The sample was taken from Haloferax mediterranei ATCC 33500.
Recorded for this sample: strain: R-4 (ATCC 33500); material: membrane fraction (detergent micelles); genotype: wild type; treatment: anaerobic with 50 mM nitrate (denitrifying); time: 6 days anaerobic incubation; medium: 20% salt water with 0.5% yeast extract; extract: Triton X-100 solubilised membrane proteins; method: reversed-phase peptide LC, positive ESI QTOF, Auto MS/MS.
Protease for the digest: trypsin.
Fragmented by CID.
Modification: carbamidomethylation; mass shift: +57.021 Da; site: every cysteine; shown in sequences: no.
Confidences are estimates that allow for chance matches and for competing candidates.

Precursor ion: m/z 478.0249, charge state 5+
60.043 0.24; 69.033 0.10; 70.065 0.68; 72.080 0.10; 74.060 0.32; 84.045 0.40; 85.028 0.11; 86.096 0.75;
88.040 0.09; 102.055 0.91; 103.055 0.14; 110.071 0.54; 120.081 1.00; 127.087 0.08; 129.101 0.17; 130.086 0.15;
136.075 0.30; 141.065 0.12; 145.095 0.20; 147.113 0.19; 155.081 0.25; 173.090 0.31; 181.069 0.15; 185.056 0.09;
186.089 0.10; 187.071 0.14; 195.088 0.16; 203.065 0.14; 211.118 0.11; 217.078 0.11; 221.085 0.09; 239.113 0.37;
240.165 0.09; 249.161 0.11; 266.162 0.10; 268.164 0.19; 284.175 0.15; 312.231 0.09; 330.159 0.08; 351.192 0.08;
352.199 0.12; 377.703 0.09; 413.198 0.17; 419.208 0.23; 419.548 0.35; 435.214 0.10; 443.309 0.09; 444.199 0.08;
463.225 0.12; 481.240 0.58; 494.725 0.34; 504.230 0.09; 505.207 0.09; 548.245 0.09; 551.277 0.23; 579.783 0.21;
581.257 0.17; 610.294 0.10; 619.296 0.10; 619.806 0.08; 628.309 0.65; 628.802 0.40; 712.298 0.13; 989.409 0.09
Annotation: 70.065: immonium P; 74.060: y1^2; 84.045: immonium E-18; 86.096: immonium L/I; 88.040: immonium D; 102.055: immonium E; 110.071: immonium H; 120.081: immonium F; 127.087: internal PG-28; 129.101: y1-18; 130.086: y1-17; 136.075: immonium Y; 147.113: y1; 155.081: internal PG; 185.056: internal DS-18; 187.071: internal AD; 203.065: internal DS; 211.118: a2; 239.113: b2; 266.162: y2-18; 268.164: internal PGI; 284.175: y2; 330.159: y7^3; 352.199: b3; 413.198: y6^2; 419.208: y10^3; 444.199: y3; 463.225: b4-18; 481.240: b4; 494.725: y7^2; 551.277: y8^2; 579.783: y9^2; 581.257: y4; 610.294: b5-18; 619.806: y10-17^2; 628.309: b5; 712.298: y5
Best hit: HTIEFTADSEPGIYLMHCHK
Certainty: secure, 99%
Runners-up: nothing close
PTMs: only the fixed ones
Formula: C105H156N28O32S2
Calculated monoisotopic mass: 2385.0882 Da
Intensity explained: 73%
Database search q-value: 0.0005
From protein: Membrane protein (aniA, I3R6M2)
Taxon: Haloferax mediterranei
Observed mass: 2385.088 Da
Order not fixed by the main ion series: H1-T2, T6-E10